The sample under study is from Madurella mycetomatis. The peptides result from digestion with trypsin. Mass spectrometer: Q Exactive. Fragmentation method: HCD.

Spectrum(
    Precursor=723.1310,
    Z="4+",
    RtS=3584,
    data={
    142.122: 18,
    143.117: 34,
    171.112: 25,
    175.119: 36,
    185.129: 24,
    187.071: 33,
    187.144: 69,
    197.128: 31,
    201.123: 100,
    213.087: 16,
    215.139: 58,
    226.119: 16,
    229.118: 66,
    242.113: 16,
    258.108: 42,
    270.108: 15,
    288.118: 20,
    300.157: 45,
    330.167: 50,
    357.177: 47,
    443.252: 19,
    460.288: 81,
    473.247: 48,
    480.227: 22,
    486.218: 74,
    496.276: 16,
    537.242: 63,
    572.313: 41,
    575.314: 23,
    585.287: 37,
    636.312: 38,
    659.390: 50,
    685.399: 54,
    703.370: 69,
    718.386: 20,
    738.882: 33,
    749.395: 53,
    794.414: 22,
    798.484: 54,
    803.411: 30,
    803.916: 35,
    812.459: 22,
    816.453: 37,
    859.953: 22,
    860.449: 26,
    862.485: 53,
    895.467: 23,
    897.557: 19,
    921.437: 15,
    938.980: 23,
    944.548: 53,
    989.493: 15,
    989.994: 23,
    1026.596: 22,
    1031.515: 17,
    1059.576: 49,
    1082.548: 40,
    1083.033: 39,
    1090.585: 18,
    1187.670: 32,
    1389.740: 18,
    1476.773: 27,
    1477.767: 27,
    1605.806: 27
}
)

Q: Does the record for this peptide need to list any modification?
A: No, nothing to report.

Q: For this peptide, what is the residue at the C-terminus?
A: The residue is arginine (R).

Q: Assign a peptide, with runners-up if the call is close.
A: LTLDIAVGETSAIESSDKDKIQDLATR
Confidence in the match: 0.99
Not ruled out: none in contention

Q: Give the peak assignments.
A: 460.288 (y4) | 187.144 (a2) | 703.370 (y6) | 215.139 (b2) | 944.548 (y8) | 330.167 (TLD internal) | 1059.576 (y9) | 300.157 (DIA internal) | 1082.548 (y20 2+) | 816.453 (y7) | 175.119 (y1) | 803.916 (y14 2+ iso1) | 738.882 (y13 2+) | 1187.670 (y10) | 197.128 (b2-H2O) | 803.411 (y14 2+) | 1477.767 (y13 iso1) | 1476.773 (y13) | 1605.806 (y14) | 860.449 (y15 2+ iso1) | 575.314 (y5) | 938.980 (y17 2+) | 989.994 (y18 2+ iso1) | 895.467 (y16 2+) | 794.414 (y14-H2O 2+) | 859.953 (y15 2+) | 288.118 (GET internal) | 443.252 (b4) | 1389.740 (y12) | 989.493 (y18 2+) | 270.108 (GET-H2O internal)
Looks chimeric with: DIQEVILVGGM[+15.9949]TR, charge 2, m/z 723.89; its peaks: 229.118 (b2) | 357.177 (b3) | 480.227 (y4) | 486.218 (b4) | 537.242 (y5) | 585.287 (b5) | 636.312 (y6) | 749.395 (y7) | 862.485 (y8) | 1090.585 (y10)